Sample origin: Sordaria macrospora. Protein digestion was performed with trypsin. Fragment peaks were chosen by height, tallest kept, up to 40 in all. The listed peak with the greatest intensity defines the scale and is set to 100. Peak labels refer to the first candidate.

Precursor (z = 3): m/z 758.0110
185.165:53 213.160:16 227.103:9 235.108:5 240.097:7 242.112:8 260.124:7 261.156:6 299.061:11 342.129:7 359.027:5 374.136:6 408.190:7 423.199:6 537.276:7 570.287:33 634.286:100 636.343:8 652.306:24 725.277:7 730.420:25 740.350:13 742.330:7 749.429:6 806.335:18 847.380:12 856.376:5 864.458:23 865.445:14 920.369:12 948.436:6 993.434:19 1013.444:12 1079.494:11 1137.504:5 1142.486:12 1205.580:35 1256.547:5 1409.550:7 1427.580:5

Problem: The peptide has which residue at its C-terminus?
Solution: K, that is, lysine.

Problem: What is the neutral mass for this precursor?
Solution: By the relation M = (m/z − 1.00728) × 3, M is 2271.011 Da.

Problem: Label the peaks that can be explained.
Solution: 261.156 y2 +NK; 408.190 y3 +M(+15.99); 634.286 y5 +PE; 806.335 y7 +GD; 920.369 y8 +N; 213.160 b2 +VI; 636.343 b6; 749.429 b7 +I; 864.458 b8 +D; 1205.580 b11 +PED; 570.287 y5-64; 856.376 y8-64; 185.165 a2; 227.103 int. PE; 342.129 int. DPE; 374.136 int. PEM(+15.99); 423.199 int. GHID

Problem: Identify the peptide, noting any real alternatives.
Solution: VITQGHIDPEDFNGDPEM(+15.99)NK
Probability correct: 0.99

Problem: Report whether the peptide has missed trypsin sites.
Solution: Missed sites: 0.

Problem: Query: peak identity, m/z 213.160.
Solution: It is b2 at m/z 213.160: the first 2 residues (VI), charge 1+.

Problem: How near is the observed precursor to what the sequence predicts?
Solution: The expected m/z is 758.0111, making the error -0.1 ppm.

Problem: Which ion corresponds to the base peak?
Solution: mz=634.286; ion=y5; description=the last 5 residues (PEMNK), charge 1+